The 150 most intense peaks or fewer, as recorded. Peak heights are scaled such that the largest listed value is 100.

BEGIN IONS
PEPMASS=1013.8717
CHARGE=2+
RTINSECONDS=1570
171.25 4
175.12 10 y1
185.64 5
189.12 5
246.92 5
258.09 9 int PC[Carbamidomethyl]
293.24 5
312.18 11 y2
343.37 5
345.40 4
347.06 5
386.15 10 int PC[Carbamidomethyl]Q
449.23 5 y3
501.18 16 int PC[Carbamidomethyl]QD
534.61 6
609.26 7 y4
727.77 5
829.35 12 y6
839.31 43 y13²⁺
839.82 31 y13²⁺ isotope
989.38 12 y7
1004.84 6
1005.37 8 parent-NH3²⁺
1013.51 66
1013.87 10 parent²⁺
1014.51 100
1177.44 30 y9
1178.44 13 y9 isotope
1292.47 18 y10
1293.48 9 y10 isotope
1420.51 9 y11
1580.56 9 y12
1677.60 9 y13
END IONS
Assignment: EGYPC[Carbamidomethyl]QDGMC[Carbamidomethyl]GYC[Carbamidomethyl]HHR, almost certain, 99%
Modifications: carbamidomethylation on C5, carbamidomethylation on C10 and carbamidomethylation on C13; Intensity explained: 56%; Precursor neutral mass: 2025.729 Da

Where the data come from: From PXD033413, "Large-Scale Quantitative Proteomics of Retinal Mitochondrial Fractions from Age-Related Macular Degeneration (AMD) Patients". Taxonomy: Homo sapiens. Experimental condition: material: retinal pigment epithelium, organelle-enriched fraction; clinical group: no AMD (Minnesota Grading System stage 1). Digest: trypsin. Instrument: Orbitrap Fusion Lumos.